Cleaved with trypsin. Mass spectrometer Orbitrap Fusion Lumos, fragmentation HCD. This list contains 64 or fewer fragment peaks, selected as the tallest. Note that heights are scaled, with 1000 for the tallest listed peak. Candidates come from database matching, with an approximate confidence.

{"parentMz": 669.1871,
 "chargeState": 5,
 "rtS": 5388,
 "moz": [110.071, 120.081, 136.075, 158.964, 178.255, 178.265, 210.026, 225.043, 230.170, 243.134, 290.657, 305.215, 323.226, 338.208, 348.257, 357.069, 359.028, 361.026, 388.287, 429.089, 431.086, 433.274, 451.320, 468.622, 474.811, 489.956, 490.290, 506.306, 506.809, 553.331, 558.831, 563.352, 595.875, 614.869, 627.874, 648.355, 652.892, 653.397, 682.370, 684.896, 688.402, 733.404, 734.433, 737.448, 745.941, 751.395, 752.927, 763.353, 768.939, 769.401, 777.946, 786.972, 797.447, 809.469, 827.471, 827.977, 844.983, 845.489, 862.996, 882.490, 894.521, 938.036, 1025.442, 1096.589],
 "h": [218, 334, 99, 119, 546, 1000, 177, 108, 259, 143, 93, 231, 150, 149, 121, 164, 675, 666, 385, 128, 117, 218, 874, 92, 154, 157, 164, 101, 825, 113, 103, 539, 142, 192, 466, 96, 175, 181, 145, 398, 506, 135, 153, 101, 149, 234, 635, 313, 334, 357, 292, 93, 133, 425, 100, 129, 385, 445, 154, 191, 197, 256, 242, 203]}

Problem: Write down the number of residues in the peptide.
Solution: 20 residues long.

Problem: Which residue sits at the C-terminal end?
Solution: Lysine, symbol K.

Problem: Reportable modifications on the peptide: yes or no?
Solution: Yes. Modification(s): a TMTpro tag on the N-terminus, oxidation on M2, a TMTpro tag on K3 and a TMTpro tag on K20.

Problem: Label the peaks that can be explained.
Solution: 110.071 imm H, 120.081 imm F, 243.134 internal LE, 305.215 tag ion, 433.274 b1, 451.320 y1, 506.809 b3 2+, 553.331 y18 5+, 563.352 b4 2+, 614.869 y7 2+, 627.874 b5 2+, 684.896 b6 2+, 688.402 y8 2+, 734.433 b7 2+, 752.927 y9 2+, 768.939 b8-H2O 2+, 777.946 b8 2+, 809.469 y10 2+, 827.471 b9 2+, 827.977 b9 2+ isotope, 844.983 y11 2+, 845.489 y11 2+ isotope, 862.996 b10 2+, 894.521 y12 2+, 938.036 y13 2+

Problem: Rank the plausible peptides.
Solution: (+304.21)-QM(+15.99)K(+304.21)LENVSVALEFLEREHIK(+304.21) - 99%